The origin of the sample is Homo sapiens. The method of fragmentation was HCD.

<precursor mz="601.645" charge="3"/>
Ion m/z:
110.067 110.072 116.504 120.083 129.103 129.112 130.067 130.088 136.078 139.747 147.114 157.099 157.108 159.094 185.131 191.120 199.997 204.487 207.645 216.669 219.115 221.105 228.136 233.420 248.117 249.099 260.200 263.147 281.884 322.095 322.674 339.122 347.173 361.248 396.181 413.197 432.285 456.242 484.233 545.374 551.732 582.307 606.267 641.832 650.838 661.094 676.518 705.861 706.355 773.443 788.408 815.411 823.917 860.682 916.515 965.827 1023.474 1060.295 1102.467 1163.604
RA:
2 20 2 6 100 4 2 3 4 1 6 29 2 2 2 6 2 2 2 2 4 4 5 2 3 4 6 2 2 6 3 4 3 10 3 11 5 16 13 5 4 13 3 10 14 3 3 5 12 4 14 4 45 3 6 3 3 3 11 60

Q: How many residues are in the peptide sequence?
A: Number of residues: 16.

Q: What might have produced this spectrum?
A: GVAFQHPENYDLATLK
Certainty: 99%

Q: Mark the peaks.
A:
- 129.103: a2
- 1163.604: y10
- 823.917: y14^2
- 157.099: b2
- 110.072: immonium H
- 650.838: y11^2
- 788.408: y13^2
- 582.307: y10^2
- 484.233: internal AFQH
- 706.355: y12-NH3^2
- 413.197: internal FQH
- 641.832: y11-H2O^2
- 361.248: y3
- 120.083: immonium F
- 260.200: y2
- 191.120: internal AF-CO
- 147.114: y1
- 228.136: b3
- 545.374: y5
- 432.285: y4
- 705.861: y12-H2O^2
- 219.115: internal AF
- 815.411: y14-NH3^2
- 136.078: immonium Y
- 347.173: internal AFQ
- 130.088: y1-NH3
- 185.131: internal LA

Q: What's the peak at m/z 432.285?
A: Ion: y4. m/z: 432.285. Corresponds to the last 4 residues (ATLK), charge 1+.

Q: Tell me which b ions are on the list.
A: b2 and b3.

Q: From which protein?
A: General transcription factor II-I repeat domain-containing protein 2A (GTF2IRD2, Q86UP8), residues 151 to 166 (other genes whose proteins hold it: 1).